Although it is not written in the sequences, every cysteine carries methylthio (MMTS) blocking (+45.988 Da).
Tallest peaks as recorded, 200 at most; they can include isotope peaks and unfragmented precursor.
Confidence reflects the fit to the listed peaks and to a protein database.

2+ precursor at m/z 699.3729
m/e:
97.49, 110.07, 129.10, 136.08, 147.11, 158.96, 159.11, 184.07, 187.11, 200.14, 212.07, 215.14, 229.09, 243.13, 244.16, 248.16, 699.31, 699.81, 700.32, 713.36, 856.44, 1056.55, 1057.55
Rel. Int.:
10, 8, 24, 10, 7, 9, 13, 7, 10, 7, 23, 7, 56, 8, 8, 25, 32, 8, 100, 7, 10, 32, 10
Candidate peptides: {"NNISLAHSALETK": 0.90}
Calculated monoisotopic mass: 1396.7310 Da
Precursor mass error: +0.1 ppm
Matched intensity: 47%
Bonds covered: 4 of 12
From protein: Conserved oligomeric Golgi complex subunit 4 (COG4, Q06096)
Precursor neutral mass: 1396.731 Da
Order not shown by the fragments: S4-E11
Peak labels: 110.07 (immonium H), 129.10 (y1-H2O), 147.11 (y1), 212.07 (b2-NH3), 215.14 (internal-LE-CO), 229.09 (b2), 243.13 (internal-LE), 248.16 (y2), 1056.55 (y10), 1057.55 (y10 isotope)

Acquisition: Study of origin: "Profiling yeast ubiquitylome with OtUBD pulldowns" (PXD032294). The sample material stems from Saccharomyces cerevisiae. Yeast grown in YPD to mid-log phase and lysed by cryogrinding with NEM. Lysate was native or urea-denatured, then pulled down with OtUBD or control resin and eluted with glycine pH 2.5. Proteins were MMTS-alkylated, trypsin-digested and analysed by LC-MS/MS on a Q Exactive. The sample: material: whole cell lysate, affinity pulldown eluate; medium: YPD; time: mid-exponential phase. Peptides were produced with trypsin as the protease. Instrument of acquisition: Q Exactive.